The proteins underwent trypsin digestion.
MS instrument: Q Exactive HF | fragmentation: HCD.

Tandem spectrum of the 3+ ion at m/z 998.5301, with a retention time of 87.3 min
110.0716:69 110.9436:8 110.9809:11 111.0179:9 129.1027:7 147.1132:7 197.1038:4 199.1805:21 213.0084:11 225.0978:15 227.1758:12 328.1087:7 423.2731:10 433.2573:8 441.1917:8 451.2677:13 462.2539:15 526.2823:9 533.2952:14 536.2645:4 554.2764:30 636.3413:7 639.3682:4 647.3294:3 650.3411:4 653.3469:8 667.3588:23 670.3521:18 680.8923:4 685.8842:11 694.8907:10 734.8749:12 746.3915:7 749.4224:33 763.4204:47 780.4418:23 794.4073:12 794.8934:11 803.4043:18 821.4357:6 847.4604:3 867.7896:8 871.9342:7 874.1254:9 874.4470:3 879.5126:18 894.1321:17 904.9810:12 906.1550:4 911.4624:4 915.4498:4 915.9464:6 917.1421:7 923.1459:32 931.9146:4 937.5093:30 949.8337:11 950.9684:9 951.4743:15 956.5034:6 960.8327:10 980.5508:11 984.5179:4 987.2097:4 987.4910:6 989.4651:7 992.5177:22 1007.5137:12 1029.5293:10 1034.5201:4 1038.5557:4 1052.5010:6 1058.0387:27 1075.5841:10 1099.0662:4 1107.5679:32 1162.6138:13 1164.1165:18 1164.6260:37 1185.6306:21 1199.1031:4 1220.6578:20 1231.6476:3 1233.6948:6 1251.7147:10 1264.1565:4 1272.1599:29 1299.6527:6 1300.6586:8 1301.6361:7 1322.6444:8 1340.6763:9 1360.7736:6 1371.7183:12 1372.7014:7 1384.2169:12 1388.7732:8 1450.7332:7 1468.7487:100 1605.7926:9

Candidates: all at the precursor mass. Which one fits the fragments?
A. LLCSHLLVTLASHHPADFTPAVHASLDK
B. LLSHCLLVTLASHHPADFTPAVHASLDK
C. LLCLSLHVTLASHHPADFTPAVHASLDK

B; LLSHCLLVTLASHHPADFTPAVHASLDK.

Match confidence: high
Labelled peaks: 1468.7487 y14+, 110.0716 imm H, 763.4204 b14++, 1164.6260 y22++ iso1, 1107.5679 y21++, 554.2764 b5+, 937.5093 y9+, 1272.1599 y24++, 1058.0387 y20++, 780.4418 b7+, 667.3588 b6+, 992.5177 prec-H2O+++, 199.1805 a2+, 1185.6306 y11+, 1220.6578 y23++, 1164.1165 y22++, 670.3521 y6+, 803.4043 y15++, 879.5126 b8+, 894.1321 y25+++, 951.4743 y18++ iso1, 462.2539 y4+, 225.0978 internal SH, 533.2952 y5+, 1162.6138 b22++, 451.2677 b4+, 734.8749 y14++, 904.9810 b17++, 794.4073 y15-H2O++, 227.1758 b2+, 1384.2169 y26++, 1007.5137 y19++, 794.8934 y15-NH3++, 685.8842 b13-H2O++, 980.5508 b9+, 694.8907 b13++, 960.8327 y27+++, 423.2731 a4+, 1251.7147 b12+, 950.9684 y18++, 1340.6763 y25++, 1605.7926 y15+, 526.2823 a5+, 1300.6586 y12+, 441.1917 internal LSHC, 1388.7732 b13+, 433.2573 b4-H2O+, 328.1087 internal SHC, 871.9342 y16++, 147.1132 y1+, 1450.7332 y14-H2O+, 129.1027 y1-H2O+, 1233.6948 b12-H2O+, 915.9464 y17++ iso1, 1360.7736 a13+, 915.4498 y17++, 536.2645 b5-H2O+, 1038.5557 y10+, 197.1038 internal SH-CO, 1099.0662 y21-NH3++, 639.3682 a6+, 847.4604 b16++